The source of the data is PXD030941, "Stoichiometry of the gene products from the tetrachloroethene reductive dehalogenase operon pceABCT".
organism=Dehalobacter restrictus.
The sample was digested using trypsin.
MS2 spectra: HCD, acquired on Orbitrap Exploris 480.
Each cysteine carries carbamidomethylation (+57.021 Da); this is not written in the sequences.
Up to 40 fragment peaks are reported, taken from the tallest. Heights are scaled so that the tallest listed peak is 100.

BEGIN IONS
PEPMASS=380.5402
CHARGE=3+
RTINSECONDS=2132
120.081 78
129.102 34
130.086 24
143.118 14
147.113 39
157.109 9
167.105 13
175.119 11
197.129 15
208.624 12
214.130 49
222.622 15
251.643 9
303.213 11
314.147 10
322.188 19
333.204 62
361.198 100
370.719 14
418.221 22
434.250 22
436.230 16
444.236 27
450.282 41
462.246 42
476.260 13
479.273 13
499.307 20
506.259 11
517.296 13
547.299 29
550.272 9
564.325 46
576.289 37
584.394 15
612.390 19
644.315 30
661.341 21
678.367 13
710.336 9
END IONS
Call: RGFTNNFRK
Match probability: 99%
Competing matches: none found
PTMs: none
Theoretical neutral mass: 1138.5996 Da
Precursor error: -0.7 ppm
Intensity explained: 71%
Cleavages seen: 7 of 8
Protein match: Large ribosomal subunit protein uL15 (rplO, A0A857DG21)
Species: Dehalobacter restrictus
Measured neutral mass: 1138.599 Da
Fragment matches:
* 120.081 = Imm-F
* 129.102 = y1-H2O
* 130.086 = y1-NH3
* 147.113 = y1
* 214.130 = b2
* 222.622 = b4-H2O(2+)
* 303.213 = y2
* 333.204 = a3
* 361.198 = b3
* 418.221 = internal NFR
* 434.250 = a4
* 444.236 = b4-H2O
* 450.282 = y3
* 462.246 = b4
* 547.299 = y4-NH3
* 564.325 = y4
* 576.289 = b5
* 661.341 = y5-NH3
* 678.367 = y5